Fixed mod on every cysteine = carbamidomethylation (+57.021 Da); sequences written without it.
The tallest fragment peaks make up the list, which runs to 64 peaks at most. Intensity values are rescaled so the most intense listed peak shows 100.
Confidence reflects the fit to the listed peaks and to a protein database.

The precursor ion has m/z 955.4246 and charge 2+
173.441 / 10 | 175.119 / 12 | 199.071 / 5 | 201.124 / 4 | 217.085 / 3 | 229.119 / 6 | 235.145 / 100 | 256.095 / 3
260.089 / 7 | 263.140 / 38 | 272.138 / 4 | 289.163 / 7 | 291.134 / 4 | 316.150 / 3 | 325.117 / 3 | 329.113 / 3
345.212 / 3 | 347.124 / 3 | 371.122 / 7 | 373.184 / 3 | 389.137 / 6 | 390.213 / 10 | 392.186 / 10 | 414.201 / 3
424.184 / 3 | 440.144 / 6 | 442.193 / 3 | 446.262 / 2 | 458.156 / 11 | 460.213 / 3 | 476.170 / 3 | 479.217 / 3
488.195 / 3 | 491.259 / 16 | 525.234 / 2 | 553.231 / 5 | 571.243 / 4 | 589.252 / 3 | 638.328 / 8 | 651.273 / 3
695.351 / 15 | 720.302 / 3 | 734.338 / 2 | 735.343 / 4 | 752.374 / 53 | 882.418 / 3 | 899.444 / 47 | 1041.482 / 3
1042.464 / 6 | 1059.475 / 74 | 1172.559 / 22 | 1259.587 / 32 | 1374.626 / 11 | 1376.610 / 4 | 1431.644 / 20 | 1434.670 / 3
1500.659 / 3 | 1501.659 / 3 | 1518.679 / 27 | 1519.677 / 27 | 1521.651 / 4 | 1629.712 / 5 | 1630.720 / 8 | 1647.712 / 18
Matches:
1. YVESGDSLCFGGFTTNR | 0.99
Modifications: only the fixed ones
Molecular formula: C82H120N22O29S
Cleavages seen: 15 of 16
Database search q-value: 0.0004
From protein: Glutaconate CoA-transferase subunit A (gctA, D5RC25)
Residues: 14-30
Precursor neutral mass: 1908.835 Da
Order taken from the database: Y1-V2
Ion assignments: 175.12 y1; 199.07 internal ES-H2O; 201.12 internal SL; 217.09 internal ES; 229.12 internal VE; 235.15 a2; 260.09 internal SGD; 263.14 b2; 272.14 y2-NH3; 289.16 y2; 316.15 internal VES; 347.12 internal SGDS; 373.18 y3-NH3; 390.21 y3; 392.19 b3; 479.22 b4; 491.26 y4; 638.33 y5; 651.27 b6; 695.35 y6; 720.30 b7-H2O; 735.34 y7-NH3; 752.37 y7; 882.42 y8-NH3; 899.44 y8; 1041.48 y9-H2O; 1042.46 y9-NH3; 1059.48 y9; 1172.56 y10; 1259.59 y11; 1374.63 y12; 1431.64 y13; 1500.66 y14-H2O; 1501.66 y14-NH3; 1518.68 y14; 1519.68 y14 iso1; 1629.71 y15-H2O; 1630.72 y15-NH3; 1647.71 y15

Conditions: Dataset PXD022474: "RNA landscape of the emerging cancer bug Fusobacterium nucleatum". The sample originates from Fusobacterium nucleatum subsp. nucleatum ATCC 23726. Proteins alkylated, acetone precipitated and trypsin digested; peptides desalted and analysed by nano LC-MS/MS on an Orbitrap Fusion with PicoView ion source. Conditions of this sample: strain: ATCC 23726. Enzyme: trypsin. The instrument in this experiment was Orbitrap Fusion; ions were fragmented by HCD.